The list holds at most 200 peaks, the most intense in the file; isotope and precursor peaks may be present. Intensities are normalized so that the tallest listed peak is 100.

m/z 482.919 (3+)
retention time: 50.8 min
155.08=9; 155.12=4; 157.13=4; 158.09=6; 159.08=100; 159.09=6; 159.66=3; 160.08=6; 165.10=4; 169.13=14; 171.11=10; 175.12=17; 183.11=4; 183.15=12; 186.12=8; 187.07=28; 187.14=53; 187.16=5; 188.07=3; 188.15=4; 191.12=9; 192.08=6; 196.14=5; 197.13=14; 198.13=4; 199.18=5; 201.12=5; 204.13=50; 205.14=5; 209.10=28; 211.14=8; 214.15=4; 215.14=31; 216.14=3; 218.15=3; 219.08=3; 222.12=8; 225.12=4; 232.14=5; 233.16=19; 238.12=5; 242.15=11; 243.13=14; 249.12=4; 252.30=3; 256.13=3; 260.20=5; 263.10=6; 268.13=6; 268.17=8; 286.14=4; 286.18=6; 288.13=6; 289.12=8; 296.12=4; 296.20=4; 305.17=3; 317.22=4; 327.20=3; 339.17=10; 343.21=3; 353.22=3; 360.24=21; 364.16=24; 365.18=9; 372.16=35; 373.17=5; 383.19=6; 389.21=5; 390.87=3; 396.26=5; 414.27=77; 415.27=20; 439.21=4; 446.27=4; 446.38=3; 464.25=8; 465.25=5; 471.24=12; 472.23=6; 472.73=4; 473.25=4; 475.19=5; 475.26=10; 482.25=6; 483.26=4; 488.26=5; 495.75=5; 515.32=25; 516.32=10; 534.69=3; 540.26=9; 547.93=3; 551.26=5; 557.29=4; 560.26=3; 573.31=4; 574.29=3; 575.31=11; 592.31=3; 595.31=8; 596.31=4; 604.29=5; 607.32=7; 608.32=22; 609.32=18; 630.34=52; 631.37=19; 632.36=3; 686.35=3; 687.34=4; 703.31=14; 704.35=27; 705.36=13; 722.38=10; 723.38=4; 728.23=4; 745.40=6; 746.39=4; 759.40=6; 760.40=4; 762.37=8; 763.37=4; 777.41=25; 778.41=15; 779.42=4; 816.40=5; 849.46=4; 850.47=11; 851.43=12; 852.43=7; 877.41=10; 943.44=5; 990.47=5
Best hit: TLIELDGTEN[Deamidated]KGR - 0.99
Mods: deamidation on N10; Monoisotopic mass: 1445.7362 Da; Intensity explained: 18%; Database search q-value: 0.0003; Protein's organism: Cupriavidus metallidurans; Observed mass: 1445.735 Da; Order not shown by the fragments: T1-L2, G7-T8
Fragment annotation: [(175.12, "y(1)"), (232.14, "y(2)"), (360.24, "y(3)"), (475.26, "y(4)"), (604.29, "y(5)"), (762.37, "y(7)"), (877.41, "y(8)"), (439.21, "y(8)++"), (990.47, "y(9)"), (495.75, "y(9)++"), (560.26, "y(10)++"), (215.14, "b(2)"), (608.32, "b(11)++"), (158.09, "y(1)-NH3"), (343.21, "y(3)-NH3"), (687.34, "y(6)-H2O"), (551.26, "y(10)-H2O++"), (197.13, "b(2)-H2O"), (187.14, "a(2)"), (188.15, "a(2) isotope"), (198.13, "b(2)-H2O isotope"), (216.14, "b(2) isotope"), (763.37, "y(7) isotope")]

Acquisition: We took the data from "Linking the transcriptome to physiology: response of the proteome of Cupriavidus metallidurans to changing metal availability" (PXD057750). The sample comes from Cupriavidus metallidurans CH34. Experimental condition: medium: Tris-buffered mineral salt medium with sodium gluconate. The peptides result from digestion with trypsin. These are HCD spectra acquired on Orbitrap Exploris 480.